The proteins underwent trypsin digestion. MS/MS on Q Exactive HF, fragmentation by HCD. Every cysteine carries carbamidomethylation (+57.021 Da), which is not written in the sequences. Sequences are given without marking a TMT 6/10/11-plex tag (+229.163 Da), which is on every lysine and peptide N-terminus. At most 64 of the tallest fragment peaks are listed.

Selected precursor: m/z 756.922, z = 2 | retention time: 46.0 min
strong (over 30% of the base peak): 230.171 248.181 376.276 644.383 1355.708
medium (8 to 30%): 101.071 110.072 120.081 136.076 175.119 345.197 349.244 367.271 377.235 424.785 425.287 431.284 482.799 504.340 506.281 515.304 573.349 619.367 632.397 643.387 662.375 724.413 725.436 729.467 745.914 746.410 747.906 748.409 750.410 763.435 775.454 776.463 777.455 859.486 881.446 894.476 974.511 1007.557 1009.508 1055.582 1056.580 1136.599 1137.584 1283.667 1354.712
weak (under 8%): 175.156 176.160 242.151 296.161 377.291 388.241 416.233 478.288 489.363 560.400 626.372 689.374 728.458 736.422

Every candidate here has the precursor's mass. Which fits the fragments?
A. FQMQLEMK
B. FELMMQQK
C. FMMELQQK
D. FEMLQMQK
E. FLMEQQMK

Answer B: FELMMQQK. Matched ions (b and y): 4 for A, 14 for B, 8 for C, 10 for D and 6 for E.

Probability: 99%
Interpreted peaks: 101.071 is imm. Q; 120.081 is imm. F; 230.171 is cleaved tag; 349.244 is a1; 376.276 is y1; 377.235 is b1; 478.288 is a2; 504.340 is y2; 506.281 is b2; 619.367 is b3; 632.397 is y3; 746.410 is y4-NH3; 747.906 is p-H2O 2+; 748.409 is p-NH3 2+; 750.410 is b4; 763.435 is y4; 881.446 is b5; 894.476 is y5; 1007.557 is y6; 1009.508 is b6; 1136.599 is y7; 1137.584 is b7